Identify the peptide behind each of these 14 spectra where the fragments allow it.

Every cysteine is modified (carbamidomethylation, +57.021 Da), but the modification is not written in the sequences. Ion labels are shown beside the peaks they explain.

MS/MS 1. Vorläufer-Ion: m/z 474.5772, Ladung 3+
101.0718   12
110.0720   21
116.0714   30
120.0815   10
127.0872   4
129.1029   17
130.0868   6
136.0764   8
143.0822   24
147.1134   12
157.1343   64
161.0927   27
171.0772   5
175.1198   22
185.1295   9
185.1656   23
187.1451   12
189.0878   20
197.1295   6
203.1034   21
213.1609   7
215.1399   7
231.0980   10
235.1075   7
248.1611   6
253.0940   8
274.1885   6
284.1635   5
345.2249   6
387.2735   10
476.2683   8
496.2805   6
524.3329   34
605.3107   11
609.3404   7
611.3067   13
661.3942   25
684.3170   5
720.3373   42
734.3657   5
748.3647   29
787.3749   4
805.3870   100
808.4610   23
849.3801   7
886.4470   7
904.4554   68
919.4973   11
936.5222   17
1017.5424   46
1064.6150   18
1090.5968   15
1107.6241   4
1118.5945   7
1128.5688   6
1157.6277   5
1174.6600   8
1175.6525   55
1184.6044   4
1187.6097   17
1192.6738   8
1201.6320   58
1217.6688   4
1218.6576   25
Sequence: unidentified

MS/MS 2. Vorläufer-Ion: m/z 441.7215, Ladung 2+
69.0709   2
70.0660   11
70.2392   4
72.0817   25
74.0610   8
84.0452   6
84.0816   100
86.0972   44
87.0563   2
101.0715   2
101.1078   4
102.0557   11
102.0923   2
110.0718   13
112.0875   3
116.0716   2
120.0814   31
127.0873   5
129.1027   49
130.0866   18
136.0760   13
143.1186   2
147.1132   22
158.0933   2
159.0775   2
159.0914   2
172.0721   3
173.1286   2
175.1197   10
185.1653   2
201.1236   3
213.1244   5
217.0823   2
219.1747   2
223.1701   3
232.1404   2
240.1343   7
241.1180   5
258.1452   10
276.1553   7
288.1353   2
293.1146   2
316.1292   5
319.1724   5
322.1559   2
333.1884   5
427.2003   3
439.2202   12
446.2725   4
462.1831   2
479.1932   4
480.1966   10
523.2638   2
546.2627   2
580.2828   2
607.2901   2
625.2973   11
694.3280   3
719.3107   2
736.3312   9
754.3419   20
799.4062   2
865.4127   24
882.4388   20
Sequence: unassigned

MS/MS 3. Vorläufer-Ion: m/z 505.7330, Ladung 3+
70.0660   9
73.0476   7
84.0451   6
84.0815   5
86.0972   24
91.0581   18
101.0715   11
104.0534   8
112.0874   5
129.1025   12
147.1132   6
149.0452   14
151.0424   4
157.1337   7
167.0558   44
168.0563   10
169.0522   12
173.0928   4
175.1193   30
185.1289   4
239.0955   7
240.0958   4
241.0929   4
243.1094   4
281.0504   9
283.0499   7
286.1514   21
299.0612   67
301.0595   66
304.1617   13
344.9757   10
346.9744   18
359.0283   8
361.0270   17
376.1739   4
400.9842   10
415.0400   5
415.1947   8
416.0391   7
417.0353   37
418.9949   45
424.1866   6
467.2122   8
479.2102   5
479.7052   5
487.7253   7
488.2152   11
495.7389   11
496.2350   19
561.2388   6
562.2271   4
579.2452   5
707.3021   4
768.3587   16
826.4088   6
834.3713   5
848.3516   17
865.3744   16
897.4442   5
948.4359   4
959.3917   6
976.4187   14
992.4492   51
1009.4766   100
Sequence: no reliable match

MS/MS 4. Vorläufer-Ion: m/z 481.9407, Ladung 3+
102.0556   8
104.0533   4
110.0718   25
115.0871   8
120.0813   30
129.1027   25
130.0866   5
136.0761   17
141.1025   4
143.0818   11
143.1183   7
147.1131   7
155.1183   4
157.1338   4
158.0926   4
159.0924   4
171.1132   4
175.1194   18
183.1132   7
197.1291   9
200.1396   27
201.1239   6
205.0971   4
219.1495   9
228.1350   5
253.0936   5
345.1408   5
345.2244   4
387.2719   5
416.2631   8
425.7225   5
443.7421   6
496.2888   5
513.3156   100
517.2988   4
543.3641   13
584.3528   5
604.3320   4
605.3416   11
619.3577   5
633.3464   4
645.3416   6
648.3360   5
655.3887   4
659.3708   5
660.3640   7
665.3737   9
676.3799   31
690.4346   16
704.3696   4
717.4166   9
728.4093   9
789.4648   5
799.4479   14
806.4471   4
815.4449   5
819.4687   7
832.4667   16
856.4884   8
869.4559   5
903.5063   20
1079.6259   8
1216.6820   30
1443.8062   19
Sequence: unknown

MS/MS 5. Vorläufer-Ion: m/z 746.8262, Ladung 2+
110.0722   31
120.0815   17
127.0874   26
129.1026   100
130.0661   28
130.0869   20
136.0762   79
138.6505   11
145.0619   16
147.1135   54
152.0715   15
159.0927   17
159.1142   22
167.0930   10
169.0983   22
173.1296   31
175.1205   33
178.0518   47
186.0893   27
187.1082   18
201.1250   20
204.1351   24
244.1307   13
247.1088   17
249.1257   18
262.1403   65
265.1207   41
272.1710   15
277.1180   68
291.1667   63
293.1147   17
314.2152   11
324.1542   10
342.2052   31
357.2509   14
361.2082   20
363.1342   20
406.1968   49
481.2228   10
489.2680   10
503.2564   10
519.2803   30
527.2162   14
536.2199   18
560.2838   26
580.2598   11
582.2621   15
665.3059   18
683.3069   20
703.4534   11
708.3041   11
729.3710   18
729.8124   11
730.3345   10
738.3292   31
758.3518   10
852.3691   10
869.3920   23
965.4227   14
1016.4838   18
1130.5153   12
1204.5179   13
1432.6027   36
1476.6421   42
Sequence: none found

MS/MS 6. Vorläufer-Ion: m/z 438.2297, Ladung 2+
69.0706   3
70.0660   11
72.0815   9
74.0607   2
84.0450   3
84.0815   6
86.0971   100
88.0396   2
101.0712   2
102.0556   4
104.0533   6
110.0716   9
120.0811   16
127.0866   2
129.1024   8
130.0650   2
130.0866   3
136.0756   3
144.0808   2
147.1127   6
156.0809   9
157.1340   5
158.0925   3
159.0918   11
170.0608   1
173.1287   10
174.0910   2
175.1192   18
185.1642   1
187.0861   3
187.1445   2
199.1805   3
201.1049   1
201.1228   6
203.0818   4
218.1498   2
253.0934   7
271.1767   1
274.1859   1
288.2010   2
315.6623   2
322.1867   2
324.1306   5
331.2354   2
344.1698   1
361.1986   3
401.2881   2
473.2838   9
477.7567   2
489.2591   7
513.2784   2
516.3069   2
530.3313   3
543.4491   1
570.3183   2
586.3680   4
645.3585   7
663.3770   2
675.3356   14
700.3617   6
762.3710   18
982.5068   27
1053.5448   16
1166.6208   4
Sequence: none found

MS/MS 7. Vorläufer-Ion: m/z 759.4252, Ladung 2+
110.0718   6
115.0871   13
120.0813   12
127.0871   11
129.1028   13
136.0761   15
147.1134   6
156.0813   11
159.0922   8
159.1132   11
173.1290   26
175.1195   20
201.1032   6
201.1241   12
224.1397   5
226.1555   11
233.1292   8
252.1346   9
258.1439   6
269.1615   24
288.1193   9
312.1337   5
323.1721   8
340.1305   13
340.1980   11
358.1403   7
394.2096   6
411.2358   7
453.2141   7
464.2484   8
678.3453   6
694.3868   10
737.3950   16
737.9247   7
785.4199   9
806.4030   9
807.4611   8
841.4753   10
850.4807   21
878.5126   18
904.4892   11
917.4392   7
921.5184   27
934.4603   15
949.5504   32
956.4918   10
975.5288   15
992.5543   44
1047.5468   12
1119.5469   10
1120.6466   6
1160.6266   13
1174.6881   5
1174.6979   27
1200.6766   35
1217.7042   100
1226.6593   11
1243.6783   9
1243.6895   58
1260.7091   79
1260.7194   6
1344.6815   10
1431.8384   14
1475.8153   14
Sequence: no reliable match

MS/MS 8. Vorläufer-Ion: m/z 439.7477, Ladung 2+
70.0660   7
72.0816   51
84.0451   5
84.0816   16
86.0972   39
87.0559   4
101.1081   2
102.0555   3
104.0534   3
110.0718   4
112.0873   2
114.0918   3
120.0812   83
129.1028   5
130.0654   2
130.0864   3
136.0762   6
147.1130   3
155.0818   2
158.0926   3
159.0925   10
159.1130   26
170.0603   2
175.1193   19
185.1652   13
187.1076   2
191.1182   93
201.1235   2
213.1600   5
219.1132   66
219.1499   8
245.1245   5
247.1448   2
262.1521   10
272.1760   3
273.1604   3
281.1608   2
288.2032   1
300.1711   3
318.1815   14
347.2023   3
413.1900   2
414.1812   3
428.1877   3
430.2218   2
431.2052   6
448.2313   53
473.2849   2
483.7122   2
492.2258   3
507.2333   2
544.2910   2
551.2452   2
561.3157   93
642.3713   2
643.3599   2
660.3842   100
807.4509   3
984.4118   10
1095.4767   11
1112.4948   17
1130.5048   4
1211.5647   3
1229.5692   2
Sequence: no peptide assigned

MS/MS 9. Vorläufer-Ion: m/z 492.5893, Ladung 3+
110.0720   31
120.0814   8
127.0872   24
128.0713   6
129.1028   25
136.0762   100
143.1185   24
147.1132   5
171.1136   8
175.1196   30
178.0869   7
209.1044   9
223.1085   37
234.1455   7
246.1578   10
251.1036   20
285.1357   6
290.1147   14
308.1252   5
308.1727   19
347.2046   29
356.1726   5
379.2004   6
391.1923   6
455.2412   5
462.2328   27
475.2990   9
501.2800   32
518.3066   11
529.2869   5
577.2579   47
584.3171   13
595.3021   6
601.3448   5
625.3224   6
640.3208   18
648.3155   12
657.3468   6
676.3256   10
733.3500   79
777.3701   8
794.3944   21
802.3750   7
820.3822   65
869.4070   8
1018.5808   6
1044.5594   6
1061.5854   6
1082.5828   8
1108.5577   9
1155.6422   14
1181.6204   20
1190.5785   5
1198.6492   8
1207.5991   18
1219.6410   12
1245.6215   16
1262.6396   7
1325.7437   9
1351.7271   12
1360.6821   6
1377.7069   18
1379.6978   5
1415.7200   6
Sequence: unassigned

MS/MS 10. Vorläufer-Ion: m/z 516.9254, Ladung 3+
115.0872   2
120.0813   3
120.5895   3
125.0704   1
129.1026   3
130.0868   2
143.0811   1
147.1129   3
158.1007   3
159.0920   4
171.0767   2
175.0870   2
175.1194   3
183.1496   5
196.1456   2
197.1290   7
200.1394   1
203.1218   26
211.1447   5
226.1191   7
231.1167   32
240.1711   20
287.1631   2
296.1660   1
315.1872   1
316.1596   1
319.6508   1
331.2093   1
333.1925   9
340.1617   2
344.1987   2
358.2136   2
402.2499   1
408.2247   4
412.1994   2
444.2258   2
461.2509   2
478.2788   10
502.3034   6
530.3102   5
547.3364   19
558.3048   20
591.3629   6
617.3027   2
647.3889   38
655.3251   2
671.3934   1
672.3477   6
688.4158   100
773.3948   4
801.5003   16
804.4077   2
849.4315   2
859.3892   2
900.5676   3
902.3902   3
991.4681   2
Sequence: unidentified

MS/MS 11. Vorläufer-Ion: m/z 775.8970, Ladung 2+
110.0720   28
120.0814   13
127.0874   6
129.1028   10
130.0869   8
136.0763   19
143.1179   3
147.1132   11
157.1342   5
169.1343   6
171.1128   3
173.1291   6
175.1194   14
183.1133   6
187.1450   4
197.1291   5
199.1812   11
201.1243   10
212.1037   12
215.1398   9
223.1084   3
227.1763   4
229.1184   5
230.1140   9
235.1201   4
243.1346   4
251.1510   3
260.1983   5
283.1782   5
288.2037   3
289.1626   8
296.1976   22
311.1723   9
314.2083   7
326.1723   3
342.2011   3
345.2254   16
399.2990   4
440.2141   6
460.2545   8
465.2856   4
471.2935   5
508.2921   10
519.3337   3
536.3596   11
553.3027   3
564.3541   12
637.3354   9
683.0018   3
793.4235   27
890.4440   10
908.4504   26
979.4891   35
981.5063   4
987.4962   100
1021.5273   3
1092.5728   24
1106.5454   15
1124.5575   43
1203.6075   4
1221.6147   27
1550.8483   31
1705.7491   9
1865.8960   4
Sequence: no peptide assigned

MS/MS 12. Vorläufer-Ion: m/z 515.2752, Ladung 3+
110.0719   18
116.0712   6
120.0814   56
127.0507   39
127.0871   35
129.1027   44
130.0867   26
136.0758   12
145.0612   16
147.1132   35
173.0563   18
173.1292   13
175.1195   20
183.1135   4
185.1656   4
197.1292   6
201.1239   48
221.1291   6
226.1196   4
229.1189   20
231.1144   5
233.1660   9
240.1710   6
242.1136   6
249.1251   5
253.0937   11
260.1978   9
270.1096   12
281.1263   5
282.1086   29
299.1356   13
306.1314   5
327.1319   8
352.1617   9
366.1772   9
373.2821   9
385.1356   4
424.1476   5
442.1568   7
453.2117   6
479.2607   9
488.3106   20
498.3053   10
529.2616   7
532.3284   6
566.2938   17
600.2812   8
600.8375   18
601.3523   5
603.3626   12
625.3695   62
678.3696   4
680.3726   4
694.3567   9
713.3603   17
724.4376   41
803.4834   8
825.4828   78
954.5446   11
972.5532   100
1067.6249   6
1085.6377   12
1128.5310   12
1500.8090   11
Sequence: no confident match

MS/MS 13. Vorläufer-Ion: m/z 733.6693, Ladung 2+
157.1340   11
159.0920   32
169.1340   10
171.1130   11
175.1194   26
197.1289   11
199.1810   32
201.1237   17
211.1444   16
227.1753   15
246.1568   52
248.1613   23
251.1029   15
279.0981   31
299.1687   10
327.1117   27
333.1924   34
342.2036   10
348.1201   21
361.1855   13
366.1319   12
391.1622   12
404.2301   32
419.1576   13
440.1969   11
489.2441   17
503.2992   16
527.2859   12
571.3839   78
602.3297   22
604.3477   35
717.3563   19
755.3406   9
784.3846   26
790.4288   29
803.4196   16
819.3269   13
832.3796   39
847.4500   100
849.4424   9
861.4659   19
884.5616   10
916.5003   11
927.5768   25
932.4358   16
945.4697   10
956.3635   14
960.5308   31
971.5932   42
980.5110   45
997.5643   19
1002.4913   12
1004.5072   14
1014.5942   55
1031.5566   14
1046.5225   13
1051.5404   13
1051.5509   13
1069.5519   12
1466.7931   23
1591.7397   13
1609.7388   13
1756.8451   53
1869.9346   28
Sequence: no confident match

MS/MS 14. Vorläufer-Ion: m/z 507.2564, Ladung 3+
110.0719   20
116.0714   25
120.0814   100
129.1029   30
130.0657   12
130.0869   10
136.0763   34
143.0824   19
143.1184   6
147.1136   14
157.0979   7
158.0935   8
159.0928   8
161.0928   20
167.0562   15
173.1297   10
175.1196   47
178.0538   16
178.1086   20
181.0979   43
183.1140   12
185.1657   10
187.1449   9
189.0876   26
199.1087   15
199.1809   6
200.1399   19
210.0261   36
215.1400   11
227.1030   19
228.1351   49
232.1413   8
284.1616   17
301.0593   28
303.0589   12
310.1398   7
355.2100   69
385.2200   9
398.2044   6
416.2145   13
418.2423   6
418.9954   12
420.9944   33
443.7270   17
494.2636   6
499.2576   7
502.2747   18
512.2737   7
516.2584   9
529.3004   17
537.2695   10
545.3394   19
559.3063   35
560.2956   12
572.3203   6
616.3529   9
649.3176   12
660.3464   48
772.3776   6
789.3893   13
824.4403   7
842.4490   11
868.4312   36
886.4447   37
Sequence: no confident match

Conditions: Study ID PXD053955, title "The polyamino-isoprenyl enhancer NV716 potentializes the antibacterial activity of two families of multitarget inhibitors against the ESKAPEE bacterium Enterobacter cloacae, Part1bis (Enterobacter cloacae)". The sample material stems from Enterobacter cloacae. Protein digestion was performed with trypsin. Measured on Q Exactive Plus. Where isotope peaks gave a fragment's charge, it was converted to its singly charged m/z.